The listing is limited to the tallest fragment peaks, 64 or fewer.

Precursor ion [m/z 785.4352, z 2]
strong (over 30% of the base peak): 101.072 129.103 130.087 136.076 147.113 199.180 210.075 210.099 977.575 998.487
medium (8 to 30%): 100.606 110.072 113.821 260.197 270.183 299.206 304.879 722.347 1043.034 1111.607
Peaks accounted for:
mz,ion
147.113,y1
129.103,y1-H2O
998.487,b8
136.076,immonium Y
130.087,y1-NH3
199.180,a2
101.072,immonium Q
977.575,y8
110.072,immonium H
260.197,y2
722.347,b6
First choice: ILDNHELYIQAIK - strong, 90%
Elemental formula: C72H116N18O21
Monoisotopic mass: 1568.8562 Da
Share of listed intensity explained: 61%
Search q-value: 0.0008
Measured neutral mass: 1568.856 Da
Order not fixed by the main ion series: I1-H5, L7-Y8, I9-A11

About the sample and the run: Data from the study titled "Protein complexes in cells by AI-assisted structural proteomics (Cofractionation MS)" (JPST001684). organism=Bacillus subtilis subsp. subtilis str. 168. Sample conditions: strain: 168. The proteins had been digested by trypsin. Mass spectrometer used: Q Exactive.